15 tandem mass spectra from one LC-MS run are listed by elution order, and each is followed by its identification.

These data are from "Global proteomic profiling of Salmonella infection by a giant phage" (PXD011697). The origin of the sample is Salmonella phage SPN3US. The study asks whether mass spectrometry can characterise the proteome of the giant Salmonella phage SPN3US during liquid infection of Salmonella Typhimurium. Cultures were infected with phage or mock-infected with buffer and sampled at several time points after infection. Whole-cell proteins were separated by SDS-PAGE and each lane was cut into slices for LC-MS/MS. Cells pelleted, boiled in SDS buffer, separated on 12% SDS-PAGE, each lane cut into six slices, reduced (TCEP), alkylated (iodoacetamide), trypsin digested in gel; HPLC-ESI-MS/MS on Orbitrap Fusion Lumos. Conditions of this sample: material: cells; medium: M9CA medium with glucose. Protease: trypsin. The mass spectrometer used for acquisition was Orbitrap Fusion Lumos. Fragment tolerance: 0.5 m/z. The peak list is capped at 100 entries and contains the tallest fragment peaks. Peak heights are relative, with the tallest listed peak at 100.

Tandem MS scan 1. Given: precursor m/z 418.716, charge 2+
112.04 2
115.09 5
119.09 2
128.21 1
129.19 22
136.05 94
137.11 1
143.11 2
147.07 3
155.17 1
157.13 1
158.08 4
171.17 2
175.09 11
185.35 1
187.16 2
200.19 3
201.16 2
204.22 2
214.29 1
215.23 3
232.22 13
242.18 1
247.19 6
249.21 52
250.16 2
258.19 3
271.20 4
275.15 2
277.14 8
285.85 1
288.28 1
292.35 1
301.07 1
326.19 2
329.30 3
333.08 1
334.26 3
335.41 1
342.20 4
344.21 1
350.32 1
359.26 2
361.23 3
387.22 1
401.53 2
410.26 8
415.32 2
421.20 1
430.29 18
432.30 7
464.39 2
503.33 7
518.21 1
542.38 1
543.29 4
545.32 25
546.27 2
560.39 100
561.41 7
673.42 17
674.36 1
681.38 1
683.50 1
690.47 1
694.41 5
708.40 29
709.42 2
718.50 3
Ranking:
1. YLGAAEGR, 0.99
Bonds covered: 7 of 7
Source protein: Putative tail sheath protein (SPN3US_0256, G5DEZ9)
Organism: Salmonella phage
Fragment assignments: 158.08 (y1-NH3), 175.09 (y1), 215.23 (y2-NH3), 232.22 (y2), 249.21 (a2), 277.14 (b2), 334.26 (b3), 361.23 (y3), 415.32 (y4-NH3), 432.30 (y4), 503.33 (y5), 543.29 (y6-NH3), 560.39 (y6), 561.41 (y6 isotope), 673.42 (y7), 674.36 (y7 isotope)

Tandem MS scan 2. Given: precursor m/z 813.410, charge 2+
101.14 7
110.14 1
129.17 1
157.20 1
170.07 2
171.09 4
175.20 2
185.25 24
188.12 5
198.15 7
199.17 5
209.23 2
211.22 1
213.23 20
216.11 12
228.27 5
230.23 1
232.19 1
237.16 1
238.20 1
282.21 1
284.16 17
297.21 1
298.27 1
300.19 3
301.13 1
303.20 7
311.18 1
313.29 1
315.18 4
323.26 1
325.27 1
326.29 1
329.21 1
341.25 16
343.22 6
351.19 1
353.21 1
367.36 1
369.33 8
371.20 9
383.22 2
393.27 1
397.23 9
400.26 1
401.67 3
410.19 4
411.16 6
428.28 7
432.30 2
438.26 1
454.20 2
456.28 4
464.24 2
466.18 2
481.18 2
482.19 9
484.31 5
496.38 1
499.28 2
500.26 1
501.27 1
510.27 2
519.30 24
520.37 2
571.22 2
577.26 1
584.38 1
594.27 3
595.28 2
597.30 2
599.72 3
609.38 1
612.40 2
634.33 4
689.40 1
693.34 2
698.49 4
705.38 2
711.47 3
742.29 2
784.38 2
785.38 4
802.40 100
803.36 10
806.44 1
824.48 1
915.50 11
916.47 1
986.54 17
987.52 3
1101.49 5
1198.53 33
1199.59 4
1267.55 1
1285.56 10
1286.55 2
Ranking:
1. IVQSPDAIPADSEAGR, 0.99
Bonds covered: 11 of 15
Fragment assignments: 175.20 (y1), 185.25 (a2), 213.23 (b2), 303.20 (y3), 341.25 (b3), 401.67 (y8 2+), 410.19 (b4-H2O), 411.16 (b4-NH3), 428.28 (b4), 519.30 (y5), 520.37 (y5 isotope), 599.72 (y12 2+), 612.40 (a6), 634.33 (y6), 711.47 (b7), 785.38 (y8-NH3), 802.40 (y8), 803.36 (y8 isotope), 915.50 (y9), 916.47 (y9 isotope), 986.54 (y10), 987.52 (y10 isotope), 1101.49 (y11), 1198.53 (y12), 1199.59 (y12 isotope), 1285.56 (y13), 1286.55 (y13 isotope)

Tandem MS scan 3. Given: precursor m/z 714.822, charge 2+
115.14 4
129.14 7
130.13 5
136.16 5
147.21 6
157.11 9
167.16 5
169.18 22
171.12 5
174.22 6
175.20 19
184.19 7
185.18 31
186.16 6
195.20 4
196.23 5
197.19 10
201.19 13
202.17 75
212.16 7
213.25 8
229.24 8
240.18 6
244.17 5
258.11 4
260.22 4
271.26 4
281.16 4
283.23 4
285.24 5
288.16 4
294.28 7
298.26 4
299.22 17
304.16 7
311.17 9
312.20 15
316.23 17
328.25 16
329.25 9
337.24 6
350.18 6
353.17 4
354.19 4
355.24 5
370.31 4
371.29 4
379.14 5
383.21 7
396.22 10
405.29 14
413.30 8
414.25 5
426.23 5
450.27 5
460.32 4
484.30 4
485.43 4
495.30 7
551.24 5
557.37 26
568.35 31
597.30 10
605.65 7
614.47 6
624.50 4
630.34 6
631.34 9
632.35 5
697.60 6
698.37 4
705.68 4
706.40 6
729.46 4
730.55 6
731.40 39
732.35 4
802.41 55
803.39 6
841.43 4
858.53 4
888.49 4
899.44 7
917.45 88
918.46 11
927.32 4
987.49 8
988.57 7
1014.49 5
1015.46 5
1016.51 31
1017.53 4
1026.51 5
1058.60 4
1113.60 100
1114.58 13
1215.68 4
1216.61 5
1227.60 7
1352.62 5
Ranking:
1. SNNPVDAYYTER, 0.99
Bonds covered: 10 of 11
Source protein: Uncharacterized protein (SPN3US_0162, G5DEQ5)
Organism: Salmonella phage
Fragment assignments: 136.16 (immonium Y), 157.11 (y1-H2O), 174.22 (a2), 175.20 (y1), 184.19 (b2-H2O), 185.18 (b2-NH3), 202.17 (b2), 288.16 (a3), 298.26 (b3-H2O), 299.22 (b3-NH3), 304.16 (y2), 316.23 (b3), 396.22 (b4-NH3), 405.29 (y3), 413.30 (b4), 484.30 (a5), 495.30 (b5-NH3), 557.37 (y9 2+), 568.35 (y4), 731.40 (y5), 732.35 (y5 isotope), 802.41 (y6), 803.39 (y6 isotope), 899.44 (y7-H2O), 917.45 (y7), 918.46 (y7 isotope), 1016.51 (y8), 1017.53 (y8 isotope), 1113.60 (y9), 1114.58 (y9 isotope), 1227.60 (y10)

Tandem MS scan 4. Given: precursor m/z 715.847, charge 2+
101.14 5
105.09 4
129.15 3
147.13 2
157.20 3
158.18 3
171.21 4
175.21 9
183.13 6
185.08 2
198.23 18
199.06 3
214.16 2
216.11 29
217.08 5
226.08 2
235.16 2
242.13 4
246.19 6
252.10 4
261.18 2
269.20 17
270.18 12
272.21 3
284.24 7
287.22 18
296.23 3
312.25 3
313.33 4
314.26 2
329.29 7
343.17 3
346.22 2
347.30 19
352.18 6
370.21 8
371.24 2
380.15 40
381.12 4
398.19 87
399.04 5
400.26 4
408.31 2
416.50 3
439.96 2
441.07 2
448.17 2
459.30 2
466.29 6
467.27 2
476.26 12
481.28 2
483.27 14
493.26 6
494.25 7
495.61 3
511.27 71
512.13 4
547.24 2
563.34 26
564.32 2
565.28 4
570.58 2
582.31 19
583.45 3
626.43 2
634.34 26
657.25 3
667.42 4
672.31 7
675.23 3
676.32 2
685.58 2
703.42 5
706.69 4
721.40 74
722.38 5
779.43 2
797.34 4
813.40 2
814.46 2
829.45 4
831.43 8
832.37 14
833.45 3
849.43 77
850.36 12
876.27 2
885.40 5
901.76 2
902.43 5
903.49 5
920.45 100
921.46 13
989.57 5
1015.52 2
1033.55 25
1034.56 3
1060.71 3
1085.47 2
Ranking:
1. (pyro)-QASQLAQSASETAR, 0.99
Bonds covered: 12 of 13
Fragment assignments: 175.21 (y1), 183.13 (b2), 242.13 (a3), 246.19 (y2), 252.10 (b3-H2O), 270.18 (b3), 329.29 (y3-H2O), 347.30 (y3), 370.21 (a4), 380.15 (b4-H2O), 398.19 (b4), 399.04 (b4 isotope), 476.26 (y4), 483.27 (a5), 493.26 (b5-H2O), 494.25 (b5-NH3), 511.27 (b5), 512.13 (b5 isotope), 563.34 (y5), 565.28 (b6-NH3), 582.31 (b6), 583.45 (b6 isotope), 634.34 (y6), 703.42 (y7-H2O), 721.40 (y7), 722.38 (y7 isotope), 779.43 (b8-H2O), 797.34 (b8), 831.43 (y8-H2O), 832.37 (y8-NH3), 833.45 (y8-NH3 isotope), 849.43 (y8), 850.36 (y8 isotope), 902.43 (y9-H2O), 920.45 (y9), 921.46 (y9 isotope), 1015.52 (y10-H2O), 1033.55 (y10), 1034.56 (y10 isotope)

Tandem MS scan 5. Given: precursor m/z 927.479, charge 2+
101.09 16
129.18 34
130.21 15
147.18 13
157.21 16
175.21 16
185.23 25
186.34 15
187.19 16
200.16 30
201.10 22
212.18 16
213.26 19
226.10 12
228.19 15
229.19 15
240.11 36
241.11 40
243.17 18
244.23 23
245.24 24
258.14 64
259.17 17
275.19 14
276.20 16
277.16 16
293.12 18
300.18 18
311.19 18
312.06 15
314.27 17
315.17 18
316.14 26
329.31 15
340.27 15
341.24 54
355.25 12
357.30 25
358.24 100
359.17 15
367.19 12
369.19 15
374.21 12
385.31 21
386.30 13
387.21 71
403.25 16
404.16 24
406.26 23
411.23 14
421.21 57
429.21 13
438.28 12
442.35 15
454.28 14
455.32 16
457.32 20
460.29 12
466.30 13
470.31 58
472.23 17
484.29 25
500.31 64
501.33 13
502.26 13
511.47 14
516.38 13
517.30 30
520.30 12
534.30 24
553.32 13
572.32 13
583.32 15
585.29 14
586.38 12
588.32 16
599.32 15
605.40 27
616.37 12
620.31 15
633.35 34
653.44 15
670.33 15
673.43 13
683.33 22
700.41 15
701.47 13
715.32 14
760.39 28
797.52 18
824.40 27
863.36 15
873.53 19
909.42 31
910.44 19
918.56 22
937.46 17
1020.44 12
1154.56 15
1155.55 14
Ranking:
1. (ac)-SEQIVTPESSTPVVPNK, 0.99
Bonds covered: 10 of 16
Fragment assignments: 129.18 (y1-H2O), 147.18 (y1), 241.11 (b2-H2O), 243.17 (y2-H2O), 340.27 (y3-H2O), 341.24 (y3-NH3), 358.24 (y3), 369.19 (b3-H2O), 387.21 (b3), 421.21 (y8 2+), 457.32 (y4), 472.23 (a4), 500.31 (b4), 501.33 (b4 isotope), 599.32 (b5), 653.44 (y6), 683.33 (b6-NH3), 700.41 (b6), 797.52 (b7), 909.42 (b8-NH3), 910.44 (b8-NH3 isotope), 918.56 (p-H2O 2+), 1154.56 (y11), 1155.55 (y11 isotope)

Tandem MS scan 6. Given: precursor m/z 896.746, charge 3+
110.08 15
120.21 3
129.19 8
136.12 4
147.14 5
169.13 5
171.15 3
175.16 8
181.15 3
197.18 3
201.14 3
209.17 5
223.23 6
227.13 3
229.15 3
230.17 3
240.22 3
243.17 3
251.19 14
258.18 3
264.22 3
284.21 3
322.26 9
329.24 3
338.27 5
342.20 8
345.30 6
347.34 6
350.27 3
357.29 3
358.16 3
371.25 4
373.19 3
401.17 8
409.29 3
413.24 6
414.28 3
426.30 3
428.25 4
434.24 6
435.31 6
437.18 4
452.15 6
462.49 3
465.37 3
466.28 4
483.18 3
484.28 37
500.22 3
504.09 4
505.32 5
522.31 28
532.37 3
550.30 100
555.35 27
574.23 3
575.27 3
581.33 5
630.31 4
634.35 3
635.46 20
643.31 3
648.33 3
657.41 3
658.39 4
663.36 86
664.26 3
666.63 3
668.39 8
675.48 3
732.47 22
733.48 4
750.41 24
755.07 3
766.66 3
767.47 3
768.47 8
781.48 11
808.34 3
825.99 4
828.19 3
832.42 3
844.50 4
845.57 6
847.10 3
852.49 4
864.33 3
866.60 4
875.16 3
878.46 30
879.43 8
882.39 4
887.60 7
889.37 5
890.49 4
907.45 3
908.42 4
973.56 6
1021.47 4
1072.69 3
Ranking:
1. QYC(cam)PVC(cam)GSM(ox)PVSSM(ox)VQIGTTQGLR, 0.90
Bonds covered: 11 of 23
Fragment assignments: 136.12 (immonium Y), 175.16 (y1), 264.22 (a2), 345.30 (y3), 452.15 (b3), 550.30 (b9 2+), 648.33 (b5), 675.48 (y6), 732.47 (y7), 733.48 (y7 isotope), 808.34 (b6), 845.57 (y8), 973.56 (y9), 1072.69 (y10)

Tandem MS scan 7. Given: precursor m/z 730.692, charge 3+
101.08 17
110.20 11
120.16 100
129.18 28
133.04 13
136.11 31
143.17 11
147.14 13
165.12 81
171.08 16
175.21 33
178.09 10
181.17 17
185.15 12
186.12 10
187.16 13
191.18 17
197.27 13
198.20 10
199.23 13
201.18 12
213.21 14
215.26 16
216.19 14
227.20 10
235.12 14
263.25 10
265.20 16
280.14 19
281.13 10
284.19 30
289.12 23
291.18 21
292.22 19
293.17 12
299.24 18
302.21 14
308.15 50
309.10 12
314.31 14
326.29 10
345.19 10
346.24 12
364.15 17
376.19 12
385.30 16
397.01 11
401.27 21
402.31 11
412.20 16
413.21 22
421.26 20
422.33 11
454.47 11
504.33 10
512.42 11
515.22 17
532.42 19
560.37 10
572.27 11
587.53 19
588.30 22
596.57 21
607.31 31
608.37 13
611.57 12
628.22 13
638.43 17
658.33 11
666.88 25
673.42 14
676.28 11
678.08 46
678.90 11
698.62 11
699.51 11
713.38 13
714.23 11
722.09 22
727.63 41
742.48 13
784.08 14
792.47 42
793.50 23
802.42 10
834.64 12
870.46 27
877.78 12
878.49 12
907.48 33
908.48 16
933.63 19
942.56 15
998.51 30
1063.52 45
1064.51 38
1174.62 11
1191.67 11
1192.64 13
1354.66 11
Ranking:
1. FC(cam)QSTIVYQGVDGKGEVFR, 0.99
Bonds covered: 11 of 18
Source protein: Putative thymidylate kinase (SPN3US_0100, G5DEJ3)
Organism: Salmonella phage
Fragment assignments: 120.16 (immonium F), 136.11 (immonium Y), 175.21 (y1), 280.14 (a2), 308.15 (b2), 421.26 (y3), 532.42 (y10 2+), 596.57 (y11 2+), 607.31 (y5), 608.37 (y5 isotope), 678.08 (y12 2+), 727.63 (y13 2+), 792.47 (y7), 793.50 (y7 isotope), 834.64 (y15 2+), 907.48 (y8), 908.48 (y8 isotope), 1063.52 (y10), 1064.51 (y10 isotope), 1191.67 (y11), 1354.66 (y12)

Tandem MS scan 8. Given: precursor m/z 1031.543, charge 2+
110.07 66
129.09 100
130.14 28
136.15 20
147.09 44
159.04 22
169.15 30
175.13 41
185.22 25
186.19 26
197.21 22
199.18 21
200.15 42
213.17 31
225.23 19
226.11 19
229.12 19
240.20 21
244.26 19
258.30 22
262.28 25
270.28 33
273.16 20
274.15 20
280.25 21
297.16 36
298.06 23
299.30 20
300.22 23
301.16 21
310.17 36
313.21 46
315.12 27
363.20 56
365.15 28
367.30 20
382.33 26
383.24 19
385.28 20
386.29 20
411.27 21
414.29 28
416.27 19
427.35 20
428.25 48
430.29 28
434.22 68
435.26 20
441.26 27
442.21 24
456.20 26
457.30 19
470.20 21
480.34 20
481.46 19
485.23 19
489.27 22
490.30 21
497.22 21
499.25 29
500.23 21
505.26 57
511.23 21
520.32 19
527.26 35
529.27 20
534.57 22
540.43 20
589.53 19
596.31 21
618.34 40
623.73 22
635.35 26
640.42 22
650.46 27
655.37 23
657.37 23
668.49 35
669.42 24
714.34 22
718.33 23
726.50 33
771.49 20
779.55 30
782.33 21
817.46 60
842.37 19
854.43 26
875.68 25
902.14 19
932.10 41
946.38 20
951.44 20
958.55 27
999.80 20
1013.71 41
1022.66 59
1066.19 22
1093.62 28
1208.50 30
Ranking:
1. AKLDANLKDFEAQLAATDK, 0.99
Bonds covered: 15 of 18
Fragment assignments: 129.09 (y1-H2O), 147.09 (y1), 200.15 (b2), 262.28 (y2), 313.21 (b3), 363.20 (y3), 411.27 (b4-NH3), 428.25 (b4), 434.22 (y4), 435.26 (y4 isotope), 499.25 (b5), 505.26 (y5), 596.31 (b6-NH3), 618.34 (y6), 726.50 (b7), 817.46 (y8), 854.43 (b8), 875.68 (y16 2+), 932.10 (y17 2+), 946.38 (y9), 951.44 (b9-H2O), 1022.66 (p-H2O 2+), 1093.62 (y10), 1208.50 (y11)

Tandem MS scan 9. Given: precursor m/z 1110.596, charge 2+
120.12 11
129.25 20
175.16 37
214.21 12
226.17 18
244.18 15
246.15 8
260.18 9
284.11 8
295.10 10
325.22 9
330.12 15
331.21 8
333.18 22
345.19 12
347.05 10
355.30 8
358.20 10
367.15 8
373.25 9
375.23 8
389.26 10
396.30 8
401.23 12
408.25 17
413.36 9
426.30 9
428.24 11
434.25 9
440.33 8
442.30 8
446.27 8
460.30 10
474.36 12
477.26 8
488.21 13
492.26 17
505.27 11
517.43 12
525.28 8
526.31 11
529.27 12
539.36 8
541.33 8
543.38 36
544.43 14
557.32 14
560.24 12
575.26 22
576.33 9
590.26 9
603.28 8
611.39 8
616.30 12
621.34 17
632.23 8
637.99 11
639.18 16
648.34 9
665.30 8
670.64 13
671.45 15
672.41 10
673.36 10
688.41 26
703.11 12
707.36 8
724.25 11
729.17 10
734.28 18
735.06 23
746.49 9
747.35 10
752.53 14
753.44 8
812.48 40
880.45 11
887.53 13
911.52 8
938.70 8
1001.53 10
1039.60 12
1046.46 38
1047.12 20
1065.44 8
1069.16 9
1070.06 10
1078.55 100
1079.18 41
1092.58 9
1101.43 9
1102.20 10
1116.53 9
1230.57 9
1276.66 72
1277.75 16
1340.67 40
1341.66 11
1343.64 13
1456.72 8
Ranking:
1. GSSLM(ox)FLKPGM(ox)QVPVSQLIR, 0.99
Bonds covered: 12 of 19
Fragment assignments: 120.12 (immonium F), 175.16 (y1), 214.21 (b3-H2O), 345.19 (b4), 401.23 (y3), 474.36 (b5-H2O), 492.26 (b5), 529.27 (y4), 611.39 (a6), 616.30 (y5), 621.34 (b6-H2O), 639.18 (b6), 734.28 (b7-H2O), 735.06 (y13 2+), 752.53 (b7), 753.44 (b7 isotope), 812.48 (y7), 880.45 (b8), 911.52 (y8), 938.70 (y16 2+), 1039.60 (y9), 1340.67 (y12), 1341.66 (y12 isotope)

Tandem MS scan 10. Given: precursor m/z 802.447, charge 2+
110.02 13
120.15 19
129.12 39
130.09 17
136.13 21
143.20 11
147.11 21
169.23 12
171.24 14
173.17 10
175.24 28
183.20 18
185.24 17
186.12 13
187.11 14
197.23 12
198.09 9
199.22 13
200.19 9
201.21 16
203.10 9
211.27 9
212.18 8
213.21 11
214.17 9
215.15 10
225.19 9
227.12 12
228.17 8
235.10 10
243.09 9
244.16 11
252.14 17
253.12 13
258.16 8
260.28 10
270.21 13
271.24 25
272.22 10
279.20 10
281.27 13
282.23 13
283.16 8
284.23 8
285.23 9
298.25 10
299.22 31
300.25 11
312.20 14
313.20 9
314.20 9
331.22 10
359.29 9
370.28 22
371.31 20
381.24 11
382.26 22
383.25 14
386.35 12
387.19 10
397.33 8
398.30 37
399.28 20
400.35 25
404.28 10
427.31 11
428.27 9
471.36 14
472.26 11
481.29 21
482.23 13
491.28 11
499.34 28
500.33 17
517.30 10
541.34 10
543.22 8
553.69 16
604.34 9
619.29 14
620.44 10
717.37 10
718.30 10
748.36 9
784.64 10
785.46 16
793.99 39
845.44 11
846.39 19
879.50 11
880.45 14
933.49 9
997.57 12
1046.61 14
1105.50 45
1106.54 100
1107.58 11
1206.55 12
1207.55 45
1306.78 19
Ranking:
1. KGIVTPEMEFIAIR, 0.99
Bonds covered: 9 of 13
Fragment assignments: 120.15 (immonium F), 175.24 (y1), 186.12 (b2), 270.21 (y2-H2O), 271.24 (a3), 281.27 (b3-H2O), 299.22 (b3), 359.29 (y3), 370.28 (a4), 381.24 (b4-NH3), 398.30 (b4), 471.36 (a5), 481.29 (b5-H2O), 499.34 (b5), 619.29 (y5), 748.36 (y6), 879.50 (y7), 1105.50 (y9), 1206.55 (y10)

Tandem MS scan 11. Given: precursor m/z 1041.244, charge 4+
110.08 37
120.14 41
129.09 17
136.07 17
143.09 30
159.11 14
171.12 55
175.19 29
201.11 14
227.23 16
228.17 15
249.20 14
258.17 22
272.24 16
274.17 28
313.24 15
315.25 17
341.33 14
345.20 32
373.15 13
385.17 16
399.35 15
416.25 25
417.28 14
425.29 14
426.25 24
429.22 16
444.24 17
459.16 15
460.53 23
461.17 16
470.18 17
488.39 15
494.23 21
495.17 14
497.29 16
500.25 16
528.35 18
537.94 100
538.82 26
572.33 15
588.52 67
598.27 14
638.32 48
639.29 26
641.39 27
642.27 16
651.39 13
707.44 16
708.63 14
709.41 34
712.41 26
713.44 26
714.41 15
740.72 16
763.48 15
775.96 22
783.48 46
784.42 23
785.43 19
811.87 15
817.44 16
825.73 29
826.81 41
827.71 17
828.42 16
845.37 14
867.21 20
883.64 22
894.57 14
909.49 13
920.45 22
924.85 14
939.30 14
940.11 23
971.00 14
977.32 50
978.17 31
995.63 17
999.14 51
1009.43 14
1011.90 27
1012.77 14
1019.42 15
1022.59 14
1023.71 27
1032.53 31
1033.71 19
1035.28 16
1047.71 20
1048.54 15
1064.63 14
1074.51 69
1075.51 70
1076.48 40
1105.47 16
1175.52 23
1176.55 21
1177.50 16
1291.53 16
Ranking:
1. LIYMVMVHSC(cam)DFYEEKYKSYSPSIDHLAYMAGVSK, 0.90
Bonds covered: 6 of 34
Fragment assignments: 110.08 (immonium H), 120.14 (immonium F), 129.09 (y1-H2O), 136.07 (immonium Y), 227.23 (b2), 444.24 (y5-NH3), 461.17 (y5), 494.23 (b8 2+), 537.94 (b9 2+), 939.30 (y9), 977.32 (y18 2+), 1074.51 (b9), 1075.51 (b26 3+)

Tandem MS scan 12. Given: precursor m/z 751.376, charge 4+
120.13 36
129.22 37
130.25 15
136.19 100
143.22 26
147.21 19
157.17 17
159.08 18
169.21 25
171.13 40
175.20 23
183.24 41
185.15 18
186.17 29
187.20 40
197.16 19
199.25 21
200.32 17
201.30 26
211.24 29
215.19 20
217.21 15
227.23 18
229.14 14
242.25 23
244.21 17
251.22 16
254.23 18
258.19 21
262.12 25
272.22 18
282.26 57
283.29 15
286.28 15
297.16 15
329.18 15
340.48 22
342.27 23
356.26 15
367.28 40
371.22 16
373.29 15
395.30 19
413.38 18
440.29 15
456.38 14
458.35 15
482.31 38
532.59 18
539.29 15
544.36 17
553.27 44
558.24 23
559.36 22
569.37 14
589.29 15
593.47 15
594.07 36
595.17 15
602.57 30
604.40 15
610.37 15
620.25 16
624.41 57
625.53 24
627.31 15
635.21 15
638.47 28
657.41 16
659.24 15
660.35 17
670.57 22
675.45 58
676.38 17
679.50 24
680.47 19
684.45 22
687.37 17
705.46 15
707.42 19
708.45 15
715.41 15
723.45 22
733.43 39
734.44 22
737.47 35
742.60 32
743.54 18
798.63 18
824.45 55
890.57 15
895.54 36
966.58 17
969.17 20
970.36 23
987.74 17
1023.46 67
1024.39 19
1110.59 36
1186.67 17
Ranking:
1. VAAESAKPEYASYMPIAISGAASLAADYGK, 0.99
Bonds covered: 19 of 29
Source protein: Putative major capsid protein (SPN3US_0075, G5DEG8)
Organism: Salmonella phage
Fragment assignments: 129.22 (y1-H2O), 136.19 (immonium Y), 143.22 (a2), 147.21 (y1), 171.13 (b2), 186.17 (y2-H2O or b4 2+), 187.20 (y2-NH3), 242.25 (b3), 367.28 (y3), 371.22 (b4), 440.29 (b5-H2O), 458.35 (b5), 482.31 (y4), 553.27 (y5), 624.41 (y6), 625.53 (y6 isotope), 657.41 (b7), 684.45 (b13 2+), 737.47 (y7), 798.63 (b15 2+), 824.45 (y8), 890.57 (b17 2+), 895.54 (y9), 966.58 (y10), 1023.46 (y11), 1024.39 (y11 isotope), 1110.59 (y12), 1186.67 (b12-H2O)

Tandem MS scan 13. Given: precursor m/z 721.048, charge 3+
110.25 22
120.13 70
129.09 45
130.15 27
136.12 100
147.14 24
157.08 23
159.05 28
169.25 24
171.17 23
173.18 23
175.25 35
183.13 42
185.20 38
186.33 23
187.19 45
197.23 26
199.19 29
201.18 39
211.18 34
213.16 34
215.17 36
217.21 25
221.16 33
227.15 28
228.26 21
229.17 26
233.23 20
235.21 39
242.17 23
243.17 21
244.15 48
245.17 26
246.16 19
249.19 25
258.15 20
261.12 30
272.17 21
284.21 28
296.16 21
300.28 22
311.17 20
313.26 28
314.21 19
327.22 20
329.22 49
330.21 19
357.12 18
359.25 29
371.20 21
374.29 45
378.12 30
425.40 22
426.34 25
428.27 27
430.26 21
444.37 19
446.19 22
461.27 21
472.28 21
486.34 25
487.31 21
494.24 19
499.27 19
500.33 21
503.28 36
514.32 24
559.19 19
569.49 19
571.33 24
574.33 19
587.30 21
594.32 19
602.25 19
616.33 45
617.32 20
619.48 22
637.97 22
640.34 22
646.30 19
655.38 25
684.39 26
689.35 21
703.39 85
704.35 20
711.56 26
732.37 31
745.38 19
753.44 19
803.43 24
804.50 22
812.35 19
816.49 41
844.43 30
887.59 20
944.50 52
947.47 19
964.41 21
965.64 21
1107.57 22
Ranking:
1. VGSDVLLC(cam)PLYGALSLEAQR, 0.99
Bonds covered: 15 of 19
Fragment assignments: 129.09 (a2), 136.12 (immonium Y), 157.08 (b2), 175.25 (y1), 244.15 (b3), 359.25 (b4), 374.29 (y3), 430.26 (a5), 444.37 (y8 2+), 503.28 (y4), 571.33 (b6), 616.33 (y5), 617.32 (y5 isotope), 637.97 (b12 2+), 684.39 (b7), 703.39 (y6), 704.35 (y6 isotope), 816.49 (y7), 844.43 (b8), 887.59 (y8), 944.50 (y9), 1107.57 (y10)

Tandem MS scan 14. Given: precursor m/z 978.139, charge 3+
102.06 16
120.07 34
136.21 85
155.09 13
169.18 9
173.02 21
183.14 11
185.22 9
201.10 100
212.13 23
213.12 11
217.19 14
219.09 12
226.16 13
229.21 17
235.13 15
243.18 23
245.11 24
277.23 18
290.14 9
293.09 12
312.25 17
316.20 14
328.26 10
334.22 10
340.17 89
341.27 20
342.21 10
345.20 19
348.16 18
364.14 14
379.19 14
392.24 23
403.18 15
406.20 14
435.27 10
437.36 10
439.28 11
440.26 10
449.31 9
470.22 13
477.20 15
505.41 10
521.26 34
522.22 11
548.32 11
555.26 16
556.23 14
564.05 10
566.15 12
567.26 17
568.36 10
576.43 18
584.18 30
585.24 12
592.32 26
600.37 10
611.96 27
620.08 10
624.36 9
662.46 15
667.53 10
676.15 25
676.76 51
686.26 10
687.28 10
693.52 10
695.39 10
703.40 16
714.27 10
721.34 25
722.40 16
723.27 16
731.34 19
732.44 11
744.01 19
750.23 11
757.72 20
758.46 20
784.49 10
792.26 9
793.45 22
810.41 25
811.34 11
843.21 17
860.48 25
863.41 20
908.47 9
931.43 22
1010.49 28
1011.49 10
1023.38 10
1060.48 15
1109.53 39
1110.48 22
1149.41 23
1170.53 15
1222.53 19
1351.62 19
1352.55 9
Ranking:
1. AEDAPEHLFVLEYAVVPNQPFFEAEA, 0.99
Bonds covered: 14 of 25
Source protein: Uncharacterized protein (SPN3US_0199, G5DEU2)
Organism: Salmonella phage
Fragment assignments: 120.07 (immonium F), 136.21 (immonium Y), 201.10 (b2), 219.09 (y2), 290.14 (y3), 316.20 (b3), 555.26 (b10 2+), 611.96 (b11 2+), 676.76 (b12 2+), 750.23 (b7), 793.45 (b14 2+), 810.41 (y7), 811.34 (y7 isotope), 843.21 (b15 2+), 863.41 (b8), 1010.49 (b9), 1011.49 (b9 isotope), 1109.53 (b10), 1110.48 (b10 isotope), 1149.41 (y10), 1222.53 (b11), 1351.62 (b12), 1352.55 (b12 isotope)

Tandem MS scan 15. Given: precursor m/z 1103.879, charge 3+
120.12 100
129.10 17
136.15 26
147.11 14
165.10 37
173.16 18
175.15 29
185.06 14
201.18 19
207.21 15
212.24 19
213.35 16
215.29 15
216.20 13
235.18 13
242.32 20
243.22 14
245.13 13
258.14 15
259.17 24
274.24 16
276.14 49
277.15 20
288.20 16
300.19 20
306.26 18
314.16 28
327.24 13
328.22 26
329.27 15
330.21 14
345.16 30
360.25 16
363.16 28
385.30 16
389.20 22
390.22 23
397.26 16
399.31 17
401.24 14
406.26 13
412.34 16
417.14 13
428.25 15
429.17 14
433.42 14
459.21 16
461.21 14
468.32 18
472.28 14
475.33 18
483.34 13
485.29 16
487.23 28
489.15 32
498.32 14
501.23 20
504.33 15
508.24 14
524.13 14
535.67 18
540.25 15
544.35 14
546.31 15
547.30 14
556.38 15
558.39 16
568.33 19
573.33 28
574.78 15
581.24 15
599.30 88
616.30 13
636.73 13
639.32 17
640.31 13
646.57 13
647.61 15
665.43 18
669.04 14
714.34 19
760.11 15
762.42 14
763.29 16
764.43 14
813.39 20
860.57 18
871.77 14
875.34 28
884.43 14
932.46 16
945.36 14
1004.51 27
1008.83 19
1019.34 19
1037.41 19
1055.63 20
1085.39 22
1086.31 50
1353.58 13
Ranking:
1. FQSFAEISTEPGPHFGLGLEAYATWTSPIR, 0.90
Bonds covered: 9 of 29
Fragment assignments: 120.12 (immonium F), 136.15 (immonium Y), 175.15 (y1), 258.14 (b2-H2O), 276.14 (b2), 288.20 (y2), 345.16 (b3-H2O), 363.16 (b3), 385.30 (y3), 472.28 (y4), 573.33 (y5), 581.24 (b5), 860.57 (y7), 1008.83 (y18 2+ or b19 2+)